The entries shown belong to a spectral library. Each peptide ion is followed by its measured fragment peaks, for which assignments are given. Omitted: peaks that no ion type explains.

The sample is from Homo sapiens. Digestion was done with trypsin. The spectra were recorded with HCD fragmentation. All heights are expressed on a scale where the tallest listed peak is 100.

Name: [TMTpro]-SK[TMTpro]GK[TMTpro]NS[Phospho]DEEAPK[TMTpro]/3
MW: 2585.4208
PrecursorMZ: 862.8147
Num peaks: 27
305.2131 6 tag ion
392.2450 3 b1
451.3183 4 y1
548.3708 26 y2
619.4082 7 y3
657.4382 2 b4(2+)
714.4584 3 b5(2+)
730.4395 1 y4-18
748.4482 3 y4
748.9694 4 b6-98(2+)
806.4836 5 b7-98(2+)
824.5457 2 b2
830.1530 51 parent-98(3+)
830.4871 100 parent-98(3+)+i
855.4705 2 b7(2+)
856.8087 2 parent-18(3+)
857.1439 5 parent-17(3+)
859.4803 3 y5-18
871.0043 1 b8-98(2+)
877.4922 6 y5
881.5688 1 b3
935.5266 4 b9-98(2+)
971.0431 5 b10-98(2+)
984.5132 1 b9(2+)
992.5162 2 y6
1020.0331 1 b10(2+)
1061.5413 1 y7-98
Match confidence: firm

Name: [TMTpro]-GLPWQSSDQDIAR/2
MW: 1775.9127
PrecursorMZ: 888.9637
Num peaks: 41
158.0920 10 y1-17
159.0913 9 imm W
175.1185 46 y1
229.1290 10 y2-17
244.0922 9 DQ internal
246.1554 9 y2
256.1439 16 PW-28 internal
284.1387 19 PW internal
305.2133 10 tag ion
315.1447 4 WQ internal
334.2397 5 a1
359.1187 5 DQD internal
359.2394 57 y3
362.2347 48 b1
412.1968 14 PWQ internal
447.3237 32 a2
457.2395 4 y4-17
474.2659 6 y4
475.3185 68 b2
499.2281 4 PWQS internal
584.3129 5 y5-18
585.2959 6 y5-17
602.3235 67 y5
701.2858 6 PWQSSD internal
717.3496 5 y6
730.4550 7 a4
758.4496 13 b4
804.3820 7 y7
879.9557 8 parent-18(2+)
886.5082 11 b5
891.4137 19 y8
973.5393 5 b6
1002.4446 6 y9-17
1019.4716 11 y9
1175.5990 14 b8
1205.5505 9 y10
1284.5922 4 y11-18
1285.5782 5 y11-17
1302.6017 100 y11
1415.6863 9 y12
1418.6831 15 b10
Match confidence: firm

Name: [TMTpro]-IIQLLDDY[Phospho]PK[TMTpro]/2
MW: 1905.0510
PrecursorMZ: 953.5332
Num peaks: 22
136.0755 18 imm Y
242.1499 11 IQ internal
305.2133 70 tag ion
390.3024 44 a1
418.2972 95 b1
451.3184 47 y1
531.3805 48 b2
548.3707 100 y2
631.4448 10 a3
659.4396 60 b3
772.5222 44 b4
791.4000 36 y3
885.6071 34 b5
904.5417 21 parent-98(2+)
906.4274 35 y4
1000.6345 23 b6
1021.4495 31 y5
1115.6605 33 b7
1134.5380 19 y6
1247.6216 16 y7
1358.6777 21 b8
1488.7617 13 y9
Match confidence: firm